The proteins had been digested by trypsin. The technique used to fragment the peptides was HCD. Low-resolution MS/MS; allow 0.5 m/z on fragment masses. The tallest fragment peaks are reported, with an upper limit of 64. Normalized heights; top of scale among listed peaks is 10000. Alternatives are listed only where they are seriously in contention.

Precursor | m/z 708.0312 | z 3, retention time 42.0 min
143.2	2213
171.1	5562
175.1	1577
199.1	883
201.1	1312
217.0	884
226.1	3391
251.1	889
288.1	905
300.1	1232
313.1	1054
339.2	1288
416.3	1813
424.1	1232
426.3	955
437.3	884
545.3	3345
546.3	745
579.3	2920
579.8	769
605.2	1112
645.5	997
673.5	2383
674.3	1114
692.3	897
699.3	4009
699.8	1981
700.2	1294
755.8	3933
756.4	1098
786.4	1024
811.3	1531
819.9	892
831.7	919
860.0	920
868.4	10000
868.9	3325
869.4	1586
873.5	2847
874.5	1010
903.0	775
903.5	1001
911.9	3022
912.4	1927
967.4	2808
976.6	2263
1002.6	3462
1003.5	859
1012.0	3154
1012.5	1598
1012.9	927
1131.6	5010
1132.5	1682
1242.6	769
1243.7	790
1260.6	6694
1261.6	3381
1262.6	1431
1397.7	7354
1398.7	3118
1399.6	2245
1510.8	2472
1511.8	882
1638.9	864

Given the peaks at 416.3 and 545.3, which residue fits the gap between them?
The peaks are 129.0 apart, matching glutamate (E) with residue mass 129.0.

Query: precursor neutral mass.
It is 2121.072 Da, since (m/z − 1.00728) × 3 gives that value.

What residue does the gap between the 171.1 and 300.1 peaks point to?
A residue mass of 129.0, that of glutamate (E), matches the observed gap of 129.0.

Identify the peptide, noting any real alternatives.
1. VAESPQLHEEESLKEQLR | 99%

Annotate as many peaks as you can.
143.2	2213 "a2"
171.1	5562 "b2"
175.1	1577 "y1"
199.1	883 "?"
201.1	1312 "?"
217.0	884 "?"
226.1	3391 "?"
251.1	889 "?"
288.1	905 "y2"
300.1	1232 "b3"
313.1	1054 "?"
339.2	1288 "?"
416.3	1813 "y3"
424.1	1232 "?"
426.3	955 "?"
437.3	884 "y7++"
545.3	3345 "y4"
546.3	745 "y4 13C"
579.3	2920 "y14+++"
579.8	769 "?"
605.2	1112 "?"
645.5	997 "?"
673.5	2383 "y5"
674.3	1114 "y5 13C"
692.3	897 "?"
699.3	4009 "y11++"
699.8	1981 "?"
700.2	1294 "?"
755.8	3933 "y12++"
756.4	1098 "?"
786.4	1024 "y6"
811.3	1531 "?"
819.9	892 "y13++"
831.7	919 "?"
860.0	920 "?"
868.4	10000 "y14++"
868.9	3325 "?"
869.4	1586 "?"
873.5	2847 "y7"
874.5	1010 "y7 13C"
903.0	775 "y15-H2O++"
903.5	1001 "?"
911.9	3022 "y15++"
912.4	1927 "?"
967.4	2808 "y16-H2O++"
976.6	2263 "y16++"
1002.6	3462 "y8"
1003.5	859 "y8 13C"
1012.0	3154 "y17++"
1012.5	1598 "?"
1012.9	927 "?"
1131.6	5010 "y9"
1132.5	1682 "y9 13C"
1242.6	769 "y10-H2O"
1243.7	790 "y10-NH3"
1260.6	6694 "y10"
1261.6	3381 "y10 13C"
1262.6	1431 "?"
1397.7	7354 "y11"
1398.7	3118 "y11 13C"
1399.6	2245 "?"
1510.8	2472 "y12"
1511.8	882 "y12 13C"
1638.9	864 "y13"

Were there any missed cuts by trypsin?
Count: 1. Location: after K14.

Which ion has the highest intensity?
Ion: y14++. m/z: 868.4. Corresponds to the last 14 residues (PQLHEEESLKEQLR), charge 2+.

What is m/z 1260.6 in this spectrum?
m/z: 1260.6 | Ion: y10 | Description: the last 10 residues (EEESLKEQLR), charge 1+

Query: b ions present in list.
b2 and b3.